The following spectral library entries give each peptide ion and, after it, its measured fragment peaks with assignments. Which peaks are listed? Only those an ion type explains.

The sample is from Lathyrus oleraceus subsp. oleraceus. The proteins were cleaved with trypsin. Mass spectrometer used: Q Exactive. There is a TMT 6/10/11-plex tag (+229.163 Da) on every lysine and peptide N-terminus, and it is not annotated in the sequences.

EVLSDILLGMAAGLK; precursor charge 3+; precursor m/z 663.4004
mass=189.070, ab=3, annotation=int GM
mass=199.180, ab=2, annotation=int IL-CO
mass=227.175, ab=3, annotation=int IL
mass=230.170, ab=13, annotation=whole tag
mass=260.106, ab=2, annotation=int GMA
mass=284.197, ab=2, annotation=int LLG
mass=359.213, ab=6, annotation=b_1
mass=376.276, ab=28, annotation=y_1
mass=458.281, ab=11, annotation=b_2
mass=489.360, ab=11, annotation=y_2
mass=546.381, ab=32, annotation=y_3
mass=571.365, ab=14, annotation=b_3
mass=617.418, ab=22, annotation=y_4
mass=640.387, ab=2, annotation=b_4-H2O
mass=658.397, ab=4, annotation=b_4
mass=688.455, ab=12, annotation=y_5
mass=755.414, ab=6, annotation=b_5-H2O
mass=773.424, ab=100, annotation=b_5
mass=819.497, ab=2, annotation=y_6
mass=858.513, ab=6, annotation=a_6
mass=868.498, ab=2, annotation=b_6-H2O
mass=876.517, ab=6, annotation=y_7
mass=886.508, ab=69, annotation=b_6
mass=999.592, ab=36, annotation=b_7
mass=1112.678, ab=4, annotation=b_8
mass=1169.699, ab=7, annotation=b_9
Chance of being right: 99%

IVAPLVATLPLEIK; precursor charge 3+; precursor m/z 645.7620
mass=183.149, ab=16, annotation=int PL-CO
mass=211.144, ab=10, annotation=int PL
mass=230.170, ab=22, annotation=whole tag
mass=243.134, ab=2, annotation=int LE
mass=315.259, ab=7, annotation=a_1
mass=340.187, ab=9, annotation=int PLE
mass=343.254, ab=15, annotation=b_1
mass=376.276, ab=30, annotation=y_1
mass=414.328, ab=2, annotation=a_2
mass=442.323, ab=21, annotation=b_2
mass=485.365, ab=2, annotation=a_3
mass=489.360, ab=22, annotation=y_2
mass=513.360, ab=59, annotation=b_3
mass=600.391, ab=4, annotation=y_3-H2O
mass=610.412, ab=25, annotation=b_4
mass=618.402, ab=22, annotation=y_3
mass=695.503, ab=10, annotation=a_5
mass=723.496, ab=100, annotation=b_5
mass=731.485, ab=10, annotation=y_4
mass=794.569, ab=3, annotation=a_6
mass=822.565, ab=22, annotation=b_6
mass=828.539, ab=43, annotation=y_5
mass=893.601, ab=6, annotation=b_7
mass=976.640, ab=10, annotation=b_8-H2O
Chance of being right: 99%

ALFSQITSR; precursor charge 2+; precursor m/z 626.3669
mass=112.087, ab=7, annotation=imm R-NH3
mass=120.081, ab=13, annotation=imm F
mass=158.092, ab=17, annotation=y_1-NH3
mass=175.119, ab=36, annotation=y_1
mass=230.170, ab=73, annotation=whole tag
mass=245.124, ab=12, annotation=y_2-NH3
mass=262.151, ab=10, annotation=y_2
mass=273.213, ab=27, annotation=a_1
mass=301.207, ab=44, annotation=b_1
mass=363.165, ab=7, annotation=int FSQ
mass=386.296, ab=8, annotation=a_2
mass=414.291, ab=39, annotation=b_2
mass=561.360, ab=40, annotation=b_3
mass=604.345, ab=8, annotation=y_5
mass=630.382, ab=15, annotation=b_4-H2O
mass=648.390, ab=29, annotation=b_4
mass=691.372, ab=14, annotation=y_6
mass=748.456, ab=17, annotation=a_5
mass=758.441, ab=17, annotation=b_5-H2O
mass=776.451, ab=55, annotation=b_5
mass=838.444, ab=17, annotation=y_7
mass=951.528, ab=22, annotation=y_8
mass=1251.727, ab=100, annotation=precursor
Chance of being right: 99%